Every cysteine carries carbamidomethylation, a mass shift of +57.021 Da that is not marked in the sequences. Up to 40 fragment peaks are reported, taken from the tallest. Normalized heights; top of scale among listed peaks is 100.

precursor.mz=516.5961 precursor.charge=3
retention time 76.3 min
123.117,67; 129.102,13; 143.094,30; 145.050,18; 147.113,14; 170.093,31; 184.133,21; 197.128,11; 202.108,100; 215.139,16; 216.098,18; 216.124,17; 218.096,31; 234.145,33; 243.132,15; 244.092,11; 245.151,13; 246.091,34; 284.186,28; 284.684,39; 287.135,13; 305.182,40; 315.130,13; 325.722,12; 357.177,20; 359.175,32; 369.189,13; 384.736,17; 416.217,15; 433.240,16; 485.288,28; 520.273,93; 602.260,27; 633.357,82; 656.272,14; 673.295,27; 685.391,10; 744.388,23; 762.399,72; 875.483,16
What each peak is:
  129.102 y1-H2O
  147.113 y1
  215.139 int LE-CO
  216.098 int SQ
  218.096 a2
  234.145 y2
  243.132 int LE
  244.092 int QD
  246.091 b2
  287.135 int SQA
  305.182 y3
  315.130 int QDA
  357.177 int LQD
  359.175 b3
  416.217 y4-NH3
  433.240 y4
  520.273 y5
  602.260 b5
  633.357 y6
  656.272 b6-NH3
  673.295 b6
  744.388 y7-H2O
  762.399 y7
  875.483 y8
Possible identities: {"NMLQDALELSQASK": "99%"}
Mods: none
Species: Ectocarpus siliculosus
Order not shown by the fragments: N1-M2, Q4-D5

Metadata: Organism(s): Ectocarpus siliculosus. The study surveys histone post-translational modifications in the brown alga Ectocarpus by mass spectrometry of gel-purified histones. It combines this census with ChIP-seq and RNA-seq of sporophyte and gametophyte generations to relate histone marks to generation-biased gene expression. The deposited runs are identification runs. Recorded for this sample: strain: Ec32; material: histones from isolated nuclei; extract: acid-extracted histones, SDS-PAGE gel band, protease digest. The proteins had been digested by trypsin. Run on Q Exactive HF-X, fragmented with HCD.